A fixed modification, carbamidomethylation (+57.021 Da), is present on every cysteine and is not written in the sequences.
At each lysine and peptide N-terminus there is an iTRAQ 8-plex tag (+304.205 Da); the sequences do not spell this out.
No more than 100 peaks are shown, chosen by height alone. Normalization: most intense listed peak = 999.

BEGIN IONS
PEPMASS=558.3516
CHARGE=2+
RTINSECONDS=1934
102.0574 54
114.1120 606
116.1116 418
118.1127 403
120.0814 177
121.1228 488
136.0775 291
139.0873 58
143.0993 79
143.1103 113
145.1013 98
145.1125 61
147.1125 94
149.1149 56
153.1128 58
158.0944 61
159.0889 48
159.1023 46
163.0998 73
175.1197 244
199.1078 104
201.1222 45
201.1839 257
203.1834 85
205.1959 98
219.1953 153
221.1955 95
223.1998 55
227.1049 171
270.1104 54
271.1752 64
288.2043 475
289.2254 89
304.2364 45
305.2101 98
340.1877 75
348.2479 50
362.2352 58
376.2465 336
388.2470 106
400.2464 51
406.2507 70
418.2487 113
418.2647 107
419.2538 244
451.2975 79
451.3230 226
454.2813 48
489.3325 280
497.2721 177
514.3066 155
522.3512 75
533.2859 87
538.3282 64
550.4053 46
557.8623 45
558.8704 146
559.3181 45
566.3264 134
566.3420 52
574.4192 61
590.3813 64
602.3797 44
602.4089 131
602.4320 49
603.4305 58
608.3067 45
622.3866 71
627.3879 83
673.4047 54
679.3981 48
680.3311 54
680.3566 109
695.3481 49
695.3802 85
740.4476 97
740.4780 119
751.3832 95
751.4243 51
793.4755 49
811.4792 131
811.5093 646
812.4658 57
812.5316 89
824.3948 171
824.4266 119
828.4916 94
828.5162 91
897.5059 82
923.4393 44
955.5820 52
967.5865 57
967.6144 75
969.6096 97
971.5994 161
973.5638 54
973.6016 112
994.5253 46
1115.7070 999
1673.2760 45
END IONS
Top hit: ALLPELR, about even, 45%; AIIPELR, about even, 45%
Mass alone cannot separate the I and L versions.
Precursor neutral mass: 1114.689 Da
Explained peaks (top candidate): 175.1197 y1; 288.2043 y2; 514.3066 y4; 627.3879 y5; 740.4780 y6; 376.2465 b1; 489.3325 b2; 602.4089 b3; 828.5162 b5; 158.0944 y1-NH3; 271.1752 y2-NH3; 497.2721 y4-NH3; 348.2479 a1; 574.4192 a3; 1115.7070 p; 340.1877 int. LPE; 114.1120 reporter; 116.1116 reporter; 118.1127 reporter; 121.1228 reporter

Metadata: The sample comes from Felis catus. Experimental condition: time: 7 days post-infection. Enzyme: trypsin. Mass spectrometer used: TripleTOF 5600.